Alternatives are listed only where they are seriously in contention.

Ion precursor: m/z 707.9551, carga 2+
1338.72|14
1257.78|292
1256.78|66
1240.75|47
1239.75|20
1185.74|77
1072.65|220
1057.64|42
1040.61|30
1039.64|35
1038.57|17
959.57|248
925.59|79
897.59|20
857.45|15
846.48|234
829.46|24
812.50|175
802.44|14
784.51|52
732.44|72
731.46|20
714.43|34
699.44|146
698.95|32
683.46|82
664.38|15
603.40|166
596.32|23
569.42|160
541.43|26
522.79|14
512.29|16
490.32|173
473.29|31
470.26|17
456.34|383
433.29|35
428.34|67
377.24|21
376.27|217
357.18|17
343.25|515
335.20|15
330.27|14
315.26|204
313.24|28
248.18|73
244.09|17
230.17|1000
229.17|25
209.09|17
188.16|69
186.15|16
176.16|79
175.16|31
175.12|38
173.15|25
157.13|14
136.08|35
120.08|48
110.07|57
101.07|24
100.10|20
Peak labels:
- 376.27: y(1) +K(+229.16)
- 490.32: y(2) +N
- 603.40: y(3) +L
- 732.44: y(4) +E
- 846.48: y(5) +N
- 959.57: y(6) +I
- 1072.65: y(7) +I
- 343.25: b(1) +(+229.16)-L
- 456.34: b(2) +I
- 569.42: b(3) +I
- 683.46: b(4) +N
- 812.50: b(5) +E
- 925.59: b(6) +L
- 1039.64: b(7) +N
- 473.29: y(2)-NH3
- 714.43: y(4)-H2O
- 829.46: y(5)-NH3
- 315.26: a(1)
- 428.34: a(2)
- 541.43: a(3)
- 784.51: a(5)
- 897.59: a(6)
- 698.95: prec-H2O^2
- 699.44: prec-NH3^2
- 244.09: int. NE
- 357.18: int. INE
- 470.26: int. IINE
- 230.17: cleaved tag
Best match: (+229.16)-LIINELNK(+229.16)
Confidence: near certain, 99%
Modifications: a TMT 6/10/11-plex tag on the N-terminus and a TMT 6/10/11-plex tag on K8; Error: -0.3 ppm; Precursor neutral mass: 1413.896 Da; Order not shown by the fragments: none

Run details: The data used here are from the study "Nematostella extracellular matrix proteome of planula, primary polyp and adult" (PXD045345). The sample comes from Nematostella vectensis. The sample: material: decellularized mesoglea (extracellular matrix). The enzyme used for digestion was trypsin. MS used: Q Exactive.